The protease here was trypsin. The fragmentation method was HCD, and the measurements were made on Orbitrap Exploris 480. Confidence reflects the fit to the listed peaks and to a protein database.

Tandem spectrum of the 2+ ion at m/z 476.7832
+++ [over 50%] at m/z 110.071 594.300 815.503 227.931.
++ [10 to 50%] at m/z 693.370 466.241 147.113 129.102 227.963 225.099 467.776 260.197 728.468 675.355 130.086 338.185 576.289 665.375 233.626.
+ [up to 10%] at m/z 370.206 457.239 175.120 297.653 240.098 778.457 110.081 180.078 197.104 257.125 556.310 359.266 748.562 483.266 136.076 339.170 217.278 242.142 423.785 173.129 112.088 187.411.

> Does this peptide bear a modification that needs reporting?
No.

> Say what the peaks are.
110.071: immonium H, 594.300: b5, 815.503: y7, 693.370: b6, 466.241: b4, 147.113: y1, 129.102: y1-H2O, 225.099: b2, 467.776: prec-H2O++, 260.197: y2, 728.468: y6, 675.355: b6-H2O, 130.086: y1-NH3, 338.185: b3, 576.289: b5-H2O, 665.375: a6, 233.626: b4++, 457.239: internal SIQQ, 297.653: b5++, 197.104: a2, 257.125: internal QQ, 359.266: y3

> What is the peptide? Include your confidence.
HSIQQVLK (prob. 99%)